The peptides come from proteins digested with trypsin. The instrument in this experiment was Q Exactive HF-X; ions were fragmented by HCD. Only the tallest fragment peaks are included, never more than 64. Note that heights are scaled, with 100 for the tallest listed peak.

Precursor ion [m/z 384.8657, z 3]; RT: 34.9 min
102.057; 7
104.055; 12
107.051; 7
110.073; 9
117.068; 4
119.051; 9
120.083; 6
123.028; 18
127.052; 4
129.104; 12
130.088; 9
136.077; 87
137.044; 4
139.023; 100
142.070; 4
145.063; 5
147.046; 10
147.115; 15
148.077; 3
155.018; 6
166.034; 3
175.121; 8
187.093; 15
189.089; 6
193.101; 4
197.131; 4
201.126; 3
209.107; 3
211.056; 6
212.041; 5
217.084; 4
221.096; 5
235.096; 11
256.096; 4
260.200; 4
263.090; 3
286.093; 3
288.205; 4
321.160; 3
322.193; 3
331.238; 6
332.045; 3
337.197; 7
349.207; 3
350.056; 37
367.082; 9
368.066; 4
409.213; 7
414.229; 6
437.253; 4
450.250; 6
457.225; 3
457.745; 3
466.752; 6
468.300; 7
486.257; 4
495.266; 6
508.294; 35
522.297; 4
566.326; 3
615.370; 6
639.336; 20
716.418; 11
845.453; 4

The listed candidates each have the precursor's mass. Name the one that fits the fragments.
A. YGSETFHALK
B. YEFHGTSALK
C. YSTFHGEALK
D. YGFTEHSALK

Option A: YGSETFHALK. Looking at matched b and y ions, we get 8 for A, 3 for B, 3 for C and 5 for D.

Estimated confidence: very strong, 99%
Peak assignments:
* 136.077 = imm(Y)
* 147.115 = y(1)
* 129.104 = y(1)-H2O
* 716.418 = y(6)
* 130.088 = y(1)-NH3
* 110.073 = imm(H)
* 102.057 = imm(E)
* 468.300 = y(4)
* 414.229 = y(7)-H2O++
* 331.238 = y(3)
* 120.083 = imm(F)
* 615.370 = y(5)
* 495.266 = y(9)++
* 466.752 = y(8)++
* 221.096 = b(2)
* 193.101 = a(2)
* 260.200 = y(2)
* 486.257 = y(9)-H2O++
* 322.193 = internal-HAL
* 457.225 = internal-TFHA
* 457.745 = y(8)-H2O++